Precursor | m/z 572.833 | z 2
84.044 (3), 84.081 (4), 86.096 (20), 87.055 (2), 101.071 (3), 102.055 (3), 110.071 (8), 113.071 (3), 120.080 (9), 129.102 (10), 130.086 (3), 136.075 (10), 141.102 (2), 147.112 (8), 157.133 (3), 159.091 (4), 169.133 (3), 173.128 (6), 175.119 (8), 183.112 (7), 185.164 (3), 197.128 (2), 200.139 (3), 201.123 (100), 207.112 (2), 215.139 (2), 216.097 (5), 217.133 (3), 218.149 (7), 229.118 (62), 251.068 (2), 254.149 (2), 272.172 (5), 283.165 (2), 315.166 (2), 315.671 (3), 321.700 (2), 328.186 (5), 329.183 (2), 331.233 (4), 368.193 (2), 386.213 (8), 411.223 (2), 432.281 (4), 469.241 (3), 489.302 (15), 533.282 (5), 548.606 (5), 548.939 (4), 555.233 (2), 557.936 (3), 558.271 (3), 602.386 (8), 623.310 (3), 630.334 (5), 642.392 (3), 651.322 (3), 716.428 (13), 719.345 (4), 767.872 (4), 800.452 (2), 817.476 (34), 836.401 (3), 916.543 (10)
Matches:
  DLVTNLGTIAK - confident
Formula: C50H89N13O17 | Theoretical neutral mass: 1143.6499 Da | Backbone bonds with an ion: 9 of 10 | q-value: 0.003 | Precursor neutral mass: 1143.651 Da
Assignments:
m/z 147.11: y1
m/z 218.15: y2
m/z 331.23: y3
m/z 432.28: y4
m/z 489.30: y5
m/z 602.39: y6
m/z 716.43: y7
m/z 817.48: y8
m/z 916.54: y9
m/z 229.12: b2
m/z 328.19: b3
m/z 129.10: y1-18
m/z 130.09: y1-17
m/z 200.14: y2-18
m/z 800.45: y8-17
m/z 411.22: b4-18
m/z 201.12: a2
m/z 197.13: internal TI-18
m/z 215.14: internal TI
m/z 216.10: internal TN
m/z 315.17: internal VTN
m/z 329.18: internal TNL
m/z 84.08: immonium K-17
m/z 86.10: immonium L/I
m/z 87.06: immonium N

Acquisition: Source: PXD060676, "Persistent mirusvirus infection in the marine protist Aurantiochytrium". Recorded for this sample: organism: Aurantiochytrium limacinum; strain: ATCC MYA-1381. Proteolytic enzyme: trypsin. The instrument in this experiment was Orbitrap Fusion Lumos; ions were fragmented by HCD.